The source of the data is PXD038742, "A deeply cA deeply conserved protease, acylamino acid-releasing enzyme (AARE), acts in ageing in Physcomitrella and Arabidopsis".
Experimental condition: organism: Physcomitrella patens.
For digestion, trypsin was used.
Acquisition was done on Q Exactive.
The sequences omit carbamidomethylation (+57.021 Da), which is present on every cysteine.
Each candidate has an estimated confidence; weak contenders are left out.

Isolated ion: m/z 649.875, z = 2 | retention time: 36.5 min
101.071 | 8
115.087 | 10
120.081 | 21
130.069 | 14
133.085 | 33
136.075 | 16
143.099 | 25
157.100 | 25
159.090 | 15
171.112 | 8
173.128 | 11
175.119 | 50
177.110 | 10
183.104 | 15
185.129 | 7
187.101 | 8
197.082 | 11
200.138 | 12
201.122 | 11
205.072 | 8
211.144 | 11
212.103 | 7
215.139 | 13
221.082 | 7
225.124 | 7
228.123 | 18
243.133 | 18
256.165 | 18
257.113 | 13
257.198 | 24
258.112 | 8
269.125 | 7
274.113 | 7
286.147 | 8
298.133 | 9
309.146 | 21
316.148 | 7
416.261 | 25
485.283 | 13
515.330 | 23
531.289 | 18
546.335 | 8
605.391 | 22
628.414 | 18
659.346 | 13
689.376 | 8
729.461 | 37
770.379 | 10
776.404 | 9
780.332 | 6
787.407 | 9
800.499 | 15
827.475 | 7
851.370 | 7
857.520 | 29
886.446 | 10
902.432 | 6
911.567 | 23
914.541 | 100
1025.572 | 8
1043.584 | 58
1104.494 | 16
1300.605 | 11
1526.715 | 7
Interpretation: AAIEGGATIVQIR (very high, 99%)
PTMs: none | Formula: C56H99N17O18 | Calculated monoisotopic mass: 1297.7354 Da | Share of listed intensity explained: 38% | Cleavages seen: 9 of 12 | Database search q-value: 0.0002
Explained peaks: 101.071 imm. Q; 115.087 a(2); 175.119 y(1); 256.165 b(3); 416.261 y(3); 515.330 y(4); 628.414 y(5); 729.461 y(6); 800.499 y(7); 857.520 y(8); 914.541 y(9); 1025.572 y(10)-H2O; 1043.584 y(10)